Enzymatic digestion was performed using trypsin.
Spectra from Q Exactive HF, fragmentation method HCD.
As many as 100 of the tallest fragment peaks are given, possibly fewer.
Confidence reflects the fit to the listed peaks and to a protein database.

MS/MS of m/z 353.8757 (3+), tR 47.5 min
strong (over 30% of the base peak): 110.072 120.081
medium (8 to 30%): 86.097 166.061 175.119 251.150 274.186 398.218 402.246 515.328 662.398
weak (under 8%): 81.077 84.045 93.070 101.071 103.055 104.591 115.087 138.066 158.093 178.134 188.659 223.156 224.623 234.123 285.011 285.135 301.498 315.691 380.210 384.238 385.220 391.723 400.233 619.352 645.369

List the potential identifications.
FLHFLQVR 0.99

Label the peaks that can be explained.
{"175.119": "y1", "274.186": "y2", "402.246": "y3", "515.328": "y4", "662.398": "y5", "400.233": "y6^2", "398.218": "b3", "158.093": "y1-NH3", "384.238": "y3-H2O", "385.220": "y3-NH3", "645.369": "y5-NH3", "391.723": "y6-NH3^2", "380.210": "b3-H2O", "223.156": "int. LH-CO", "251.150": "int. LH", "285.135": "int. HF", "84.045": "imm Q-NH3", "86.097": "imm L/I", "101.071": "imm Q", "110.072": "imm H", "120.081": "imm F"}

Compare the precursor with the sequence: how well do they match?
Error in ppm: +2.6 (calculated m/z 353.8748).

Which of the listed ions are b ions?
b3.

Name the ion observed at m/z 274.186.
Ion: y2. m/z: 274.186. Corresponds to the last 2 residues (VR), charge 1+.

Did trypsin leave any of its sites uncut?
Missed cleavages: none.